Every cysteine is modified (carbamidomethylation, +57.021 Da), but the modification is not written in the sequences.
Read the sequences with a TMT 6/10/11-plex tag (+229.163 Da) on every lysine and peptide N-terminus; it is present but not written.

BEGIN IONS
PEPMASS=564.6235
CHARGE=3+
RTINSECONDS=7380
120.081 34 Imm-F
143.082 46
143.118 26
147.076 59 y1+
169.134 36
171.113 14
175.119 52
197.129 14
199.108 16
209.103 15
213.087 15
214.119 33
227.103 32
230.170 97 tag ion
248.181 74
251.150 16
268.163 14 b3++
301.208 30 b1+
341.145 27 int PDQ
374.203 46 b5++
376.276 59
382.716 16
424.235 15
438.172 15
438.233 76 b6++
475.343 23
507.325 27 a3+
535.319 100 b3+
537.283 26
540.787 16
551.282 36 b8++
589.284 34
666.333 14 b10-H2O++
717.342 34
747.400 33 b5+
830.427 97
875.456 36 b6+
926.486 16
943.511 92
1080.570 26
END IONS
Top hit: APHPDQPEFTPVQ
Posterior probability: 99%
Elemental formula: C74[13C]4H115N18[15N]O23; Theoretical neutral mass: 1690.8518 Da; Error: -1.8 ppm; Explained intensity: 42%; Cleavages seen: 6 of 12; From protein: Collagen alpha-1(XIV) chain (COL14A1, Q05707); Position in protein: 1771-1783; Taxon: Homo sapiens; Observed mass: 1690.849 Da; Termini: one end was not made by the enzyme

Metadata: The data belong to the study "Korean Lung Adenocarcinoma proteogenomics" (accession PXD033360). Origin (species): Homo sapiens. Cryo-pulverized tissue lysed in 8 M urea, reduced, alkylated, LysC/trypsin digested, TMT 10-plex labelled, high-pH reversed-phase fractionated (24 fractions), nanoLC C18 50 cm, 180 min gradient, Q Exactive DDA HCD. Sample details: material: lung tissue; clinical group: never-smoker lung adenocarcinoma without EGFR or ALK alteration; extract: tryptic peptides, high-pH reversed-phase fraction, global proteome; fraction: 16. The protease used was trypsin. The instrument in this experiment was Q Exactive; ions were fragmented by HCD.